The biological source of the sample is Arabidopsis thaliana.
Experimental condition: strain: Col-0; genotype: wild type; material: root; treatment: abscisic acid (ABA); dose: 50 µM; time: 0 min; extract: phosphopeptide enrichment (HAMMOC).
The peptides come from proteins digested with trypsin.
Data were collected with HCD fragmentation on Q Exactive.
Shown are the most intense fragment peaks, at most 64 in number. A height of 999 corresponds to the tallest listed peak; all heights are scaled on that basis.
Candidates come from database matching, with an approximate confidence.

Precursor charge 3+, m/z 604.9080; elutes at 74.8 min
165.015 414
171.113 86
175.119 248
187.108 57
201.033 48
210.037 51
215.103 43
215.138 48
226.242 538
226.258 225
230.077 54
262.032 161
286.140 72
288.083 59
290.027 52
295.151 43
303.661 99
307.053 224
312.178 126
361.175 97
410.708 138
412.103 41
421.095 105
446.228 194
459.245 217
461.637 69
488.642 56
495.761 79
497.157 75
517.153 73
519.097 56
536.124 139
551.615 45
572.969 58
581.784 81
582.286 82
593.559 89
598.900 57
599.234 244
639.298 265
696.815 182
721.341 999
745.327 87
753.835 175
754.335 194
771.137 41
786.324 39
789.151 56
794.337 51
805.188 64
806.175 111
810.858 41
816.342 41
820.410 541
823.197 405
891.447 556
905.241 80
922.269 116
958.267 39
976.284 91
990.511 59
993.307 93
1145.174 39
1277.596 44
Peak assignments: 721.341 [y5] | 891.447 [y7] | 820.410 [y6] | 175.119 [y1] | 599.234 [prec-NH3+++] | 459.245 [y3] | 446.228 [y7++] | 410.708 [y6++] | 312.178 [y2] | 922.269 [b8] | 303.661 [y4++] | 361.175 [y5++] | 993.307 [b9] | 171.113 [internal-VA] | 495.761 [y8++] | 497.157 [b9++] | 286.140 [internal-ADV] | 461.637 [b8++] | 990.511 [y8] | 598.900 [prec-H2O+++] | 187.108 [internal-DV-CO] | 215.103 [internal-DV] | 295.151 [y2-NH3] | 412.103 [b7++]
Best match: C(+57.02)S(+79.97)GDHADVAVDFFHR 99%
Modifications: carbamidomethylation on C1 and phosphorylation on S2; Calculated monoisotopic mass: 1811.7087 Da; Precursor mass error: -3.6 ppm; Bond coverage: 8 of 14; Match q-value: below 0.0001; Measured neutral mass: 1811.702 Da; Residues whose order the peaks leave open: C1-D7